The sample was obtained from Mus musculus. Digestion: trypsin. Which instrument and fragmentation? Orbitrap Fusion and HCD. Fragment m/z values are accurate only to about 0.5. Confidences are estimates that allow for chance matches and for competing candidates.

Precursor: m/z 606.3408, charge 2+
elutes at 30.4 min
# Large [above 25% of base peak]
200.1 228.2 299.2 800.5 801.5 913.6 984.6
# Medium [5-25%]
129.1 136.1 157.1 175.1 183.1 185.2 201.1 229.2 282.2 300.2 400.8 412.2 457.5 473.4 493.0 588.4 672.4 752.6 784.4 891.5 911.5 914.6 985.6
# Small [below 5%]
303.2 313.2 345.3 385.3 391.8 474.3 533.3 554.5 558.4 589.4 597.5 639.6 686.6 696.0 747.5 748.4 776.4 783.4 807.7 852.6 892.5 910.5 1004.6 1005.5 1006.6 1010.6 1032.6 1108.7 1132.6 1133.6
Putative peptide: NLALPDDIRGK - 98%
Molecular formula: C52H90N16O17
Calculated mass: 1210.6670 Da
Precursor mass error: +0.1 ppm
Intensity explained: 75%
Bonds covered: 5 of 10
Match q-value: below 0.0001
Protein match: Unconventional myosin-X (Myo10, F8VQB6)
Protein's organism: Mus musculus
Precursor neutral mass: 1210.667 Da
Order not fixed by the main ion series: N1-L2, P5-D6, I8-K11
Peak assignments:
y4 473.4
y5 588.4
y7 800.5
y7²⁺ 400.8
y8 913.6
y8²⁺ 457.5
y9 984.6
y9²⁺ 493.0
b2 228.2
b3 299.2
b4 412.2
y1-H2O 129.1
y7-NH3 783.4
b3-NH3 282.2
a2 200.1
prec-H2O²⁺ 597.5
y4 iso1 474.3
y5 iso1 589.4
y7 iso1 801.5
y8 iso1 914.6
y9 iso1 985.6